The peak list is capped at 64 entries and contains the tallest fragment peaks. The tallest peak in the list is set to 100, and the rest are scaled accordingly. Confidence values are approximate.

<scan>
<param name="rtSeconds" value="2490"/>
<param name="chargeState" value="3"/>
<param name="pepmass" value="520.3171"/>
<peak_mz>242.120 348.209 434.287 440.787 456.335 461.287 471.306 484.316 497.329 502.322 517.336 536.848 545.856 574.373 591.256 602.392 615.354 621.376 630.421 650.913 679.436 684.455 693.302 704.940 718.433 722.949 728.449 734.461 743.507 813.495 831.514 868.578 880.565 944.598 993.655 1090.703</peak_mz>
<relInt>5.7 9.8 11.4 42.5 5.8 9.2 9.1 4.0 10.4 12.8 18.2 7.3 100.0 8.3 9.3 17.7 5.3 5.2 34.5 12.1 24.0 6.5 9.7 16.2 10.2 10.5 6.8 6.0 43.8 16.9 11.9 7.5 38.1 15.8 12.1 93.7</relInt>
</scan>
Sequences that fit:
- NSGPLPLHLLGSLIK 0.99
PTMs: none; Formula: C72H123N19O19; Monoisotopic mass: 1557.9243 Da; Matched intensity: 72%; Bonds covered: 10 of 14; Residues the ladder does not order: G11-K15
Peaks accounted for:
m/z 545.856: y10++
m/z 1090.703: y10
m/z 743.507: y7
m/z 440.787: y8++
m/z 880.565: y8
m/z 630.421: y6
m/z 679.436: y13++
m/z 517.336: y5
m/z 602.392: y11++
m/z 993.655: y9
m/z 434.287: y12+++
m/z 722.949: y14++
m/z 497.329: y9++
m/z 461.287: internal LPLH
m/z 574.373: internal PLHLL
m/z 536.848: y10-H2O++

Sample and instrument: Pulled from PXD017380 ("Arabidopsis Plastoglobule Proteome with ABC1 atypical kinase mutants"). Taxon: Arabidopsis thaliana. The sample: strain: Col-0; time: 2.5 weeks growth; medium: soil, 16 hour photoperiod. The protease used was trypsin. Source instrument: Q Exactive.